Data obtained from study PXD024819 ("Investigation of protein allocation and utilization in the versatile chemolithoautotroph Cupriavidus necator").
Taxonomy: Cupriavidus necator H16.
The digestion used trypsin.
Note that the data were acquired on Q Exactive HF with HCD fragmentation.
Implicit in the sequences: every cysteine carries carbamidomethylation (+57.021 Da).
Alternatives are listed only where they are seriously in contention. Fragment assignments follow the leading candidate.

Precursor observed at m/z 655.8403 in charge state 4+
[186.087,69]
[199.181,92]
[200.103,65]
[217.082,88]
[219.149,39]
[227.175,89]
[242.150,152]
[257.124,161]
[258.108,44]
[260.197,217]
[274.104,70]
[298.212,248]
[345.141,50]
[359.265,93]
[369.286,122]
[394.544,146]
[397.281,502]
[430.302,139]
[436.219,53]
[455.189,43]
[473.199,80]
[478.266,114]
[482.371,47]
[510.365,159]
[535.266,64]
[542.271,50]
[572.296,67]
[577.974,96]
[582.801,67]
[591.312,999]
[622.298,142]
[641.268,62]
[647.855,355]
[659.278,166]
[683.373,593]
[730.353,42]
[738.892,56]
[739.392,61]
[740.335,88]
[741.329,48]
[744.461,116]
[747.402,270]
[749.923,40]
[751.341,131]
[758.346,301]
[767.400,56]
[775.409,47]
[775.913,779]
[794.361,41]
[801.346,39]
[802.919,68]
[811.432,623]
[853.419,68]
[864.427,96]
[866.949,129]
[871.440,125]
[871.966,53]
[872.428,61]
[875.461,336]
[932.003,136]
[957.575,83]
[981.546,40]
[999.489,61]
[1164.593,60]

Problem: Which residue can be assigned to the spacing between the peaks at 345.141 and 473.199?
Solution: The step is 128.058; glutamine (Q) has residue mass 128.059 and matches it.

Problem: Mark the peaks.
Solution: y4+ at 572.296 | y8++ at 478.266 | y10++ at 591.312 | y10+++ at 394.544 | y11++ at 647.855 | y12++ at 683.373 | y13++ at 747.402 | y14++ at 775.913 | y15++ at 811.432 | y16++ at 875.461 | y17++ at 932.003 | y18++ at 981.546 | b2+ at 217.082 | b3+ at 274.104 | b4+ at 345.141 | b5+ at 473.199 | b6+ at 659.278 | b7+ at 758.346 | b9+ at 999.489 | y10-NH3+ at 1164.593 | y10-NH3++ at 582.801 | y13-NH3++ at 738.892 | y14-NH3++ at 767.400 | y15-NH3++ at 802.919 | y16-NH3++ at 866.949 | b5-H2O+ at 455.189 | b6-H2O+ at 641.268 | b7-H2O+ at 740.335 | b8-H2O+ at 853.419 | a7+ at 730.353 | int GQ at 186.087 | int AQ at 200.103 | int IQ at 242.150 | int GAQ at 257.124 | int EGA at 258.108 | y13-NH3++ iso1 at 739.392

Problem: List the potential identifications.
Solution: TDGAQWVIQAGQALPEGAVRPHYR
Estimated probability: 99%

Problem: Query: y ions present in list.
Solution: y4, y8, y10, y11, y12, y13, y14, y15, y16, y17 and y18.